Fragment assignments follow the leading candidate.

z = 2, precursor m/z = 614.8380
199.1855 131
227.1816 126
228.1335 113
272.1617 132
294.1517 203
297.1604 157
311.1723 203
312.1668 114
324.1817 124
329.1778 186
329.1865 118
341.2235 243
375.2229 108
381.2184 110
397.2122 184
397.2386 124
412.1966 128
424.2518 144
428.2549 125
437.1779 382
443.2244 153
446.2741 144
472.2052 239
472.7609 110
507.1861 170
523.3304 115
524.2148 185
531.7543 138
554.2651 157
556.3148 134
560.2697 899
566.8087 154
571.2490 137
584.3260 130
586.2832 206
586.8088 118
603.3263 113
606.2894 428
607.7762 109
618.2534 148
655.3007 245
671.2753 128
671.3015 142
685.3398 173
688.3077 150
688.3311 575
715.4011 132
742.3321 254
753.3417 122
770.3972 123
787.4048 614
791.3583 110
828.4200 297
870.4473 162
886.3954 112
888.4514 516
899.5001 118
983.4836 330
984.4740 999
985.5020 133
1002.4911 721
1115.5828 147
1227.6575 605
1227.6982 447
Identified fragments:
- y3 +YSK, 397.2122
- y4 +Y, 560.2697
- y5 +Q, 688.3311
- y6 +V, 787.4048
- y7 +T, 888.4514
- y8 +N, 1002.4911
- y9 +L, 1115.5828
- b3 +ILN, 341.2235
- y5-NH3, 671.3015
- y7-H2O, 870.4473
- y8-H2O, 984.4740
- b4-H2O, 424.2518
- b5-H2O, 523.3304
- a2, 199.1855
- int LNT-H2O, 311.1723
- int LNT, 329.1865
- int LNTV, 428.2549
- int NTVQ, 443.2244
- int VQYY, 554.2651
Potential peptides:
1. ILNTVQYYSK (firm, 99%)
Modified residues: none
Theoretical neutral mass: 1227.6499 Da
Mass error: +9.4 ppm
Intensity explained: 44%
From protein: pyridoxal kinase (PBANKA_1230800, A0A509AQR2)
Taxon: Plasmodium berghei
Stretches of unproven order: Y8-K10

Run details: Proteins were cut into peptides with trypsin. Source instrument: timsTOF Pro.